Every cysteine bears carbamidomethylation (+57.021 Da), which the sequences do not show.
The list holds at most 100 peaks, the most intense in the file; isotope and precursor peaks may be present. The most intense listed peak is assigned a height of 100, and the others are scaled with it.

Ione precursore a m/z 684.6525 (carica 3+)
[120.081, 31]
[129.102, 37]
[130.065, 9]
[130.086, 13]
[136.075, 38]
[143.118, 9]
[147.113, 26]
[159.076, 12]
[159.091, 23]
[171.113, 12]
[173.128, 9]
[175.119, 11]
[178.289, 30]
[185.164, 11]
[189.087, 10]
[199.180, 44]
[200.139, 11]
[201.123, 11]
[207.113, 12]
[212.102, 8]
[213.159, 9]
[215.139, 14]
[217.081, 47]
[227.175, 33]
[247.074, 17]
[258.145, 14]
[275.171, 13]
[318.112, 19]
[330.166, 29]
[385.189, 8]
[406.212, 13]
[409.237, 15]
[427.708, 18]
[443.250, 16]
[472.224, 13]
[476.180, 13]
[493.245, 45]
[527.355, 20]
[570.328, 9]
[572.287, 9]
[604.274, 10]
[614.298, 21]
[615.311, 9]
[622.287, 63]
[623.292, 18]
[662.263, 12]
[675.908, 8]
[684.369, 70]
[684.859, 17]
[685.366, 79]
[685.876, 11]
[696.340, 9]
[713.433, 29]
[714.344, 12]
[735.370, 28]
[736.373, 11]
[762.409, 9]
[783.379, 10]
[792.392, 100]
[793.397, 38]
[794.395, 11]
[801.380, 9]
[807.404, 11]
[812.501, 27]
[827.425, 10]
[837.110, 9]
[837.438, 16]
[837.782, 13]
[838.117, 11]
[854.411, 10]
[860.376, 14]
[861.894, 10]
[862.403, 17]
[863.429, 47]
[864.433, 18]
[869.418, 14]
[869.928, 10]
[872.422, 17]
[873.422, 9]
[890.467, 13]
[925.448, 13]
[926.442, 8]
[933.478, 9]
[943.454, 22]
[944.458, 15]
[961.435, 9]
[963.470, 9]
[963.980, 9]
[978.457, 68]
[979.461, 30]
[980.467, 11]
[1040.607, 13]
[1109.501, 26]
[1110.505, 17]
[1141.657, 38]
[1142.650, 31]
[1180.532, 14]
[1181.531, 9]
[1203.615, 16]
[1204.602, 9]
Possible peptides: {"TDLPTWSAAMDAGLESMQK": "confident, 99%"}
Formula: C87H138N22O31S2
Precursor mass error: +0.8 ppm
Cleavages seen: 15 of 18
Protein's organism: Mus musculus
Neutral mass: 2050.936 Da
Order taken from the database: T1-D2, P4-W6
Labelled peaks: y1 = 147.113, y2 = 275.171, y3 = 406.212, y4 = 493.245, y5 = 622.287, y6 = 735.370, y7 = 792.392, y8 = 863.429, y9 = 978.457, y10 = 1109.501, y11 = 1180.532, y16(2+) = 861.894, b2 = 217.081, b3 = 330.166, b6 = 714.344, b7 = 801.380, b8 = 872.422, b9 = 943.454, y1-H2O = 129.102, y1-NH3 = 130.086, y2-NH3 = 258.145, y5-H2O = 604.274, y9-NH3 = 961.435, b6-H2O = 696.340, b8-H2O = 854.411, b9-H2O = 925.448, a2 = 189.087, int. GL-CO = 143.118, int. SA = 159.076, int. GL = 171.113, int. MD = 247.074, int. AMD = 318.112, int. PTW = 385.189, int. ESMQ = 476.180, int. PTWSAA = 614.298, imm(W) = 159.091, y5 iso1 = 623.292, y6 iso1 = 736.373, y7 iso1 = 793.397, y7 iso2 = 794.395, y16(2+) iso1 = 862.403, y8 iso1 = 864.433, b8 iso1 = 873.422, b9 iso1 = 944.458, y9 iso1 = 979.461, y9 iso2 = 980.467, y10 iso1 = 1110.505, y11 iso1 = 1181.531
Further peaks fit a co-eluting peptide: ILTDIVWPVIAK, 2+, precursor 684.42. Ions: b2 = 227.175, b4 = 443.250, y5 = 527.355, y6 = 713.433, y7 = 812.501, y9 = 1040.607, y10 = 1141.657

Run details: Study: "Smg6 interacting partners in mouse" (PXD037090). The sample originates from Mus musculus. The sample: material: chromatoid body from testis; genotype: Smg6 germ-cell conditional knockout (Ngn3-Cre); extract: DDX4 immunoprecipitation (chromatoid body isolation). Proteolysis was carried out with trypsin. Instrument and fragmentation method: LTQ Orbitrap Elite, HCD.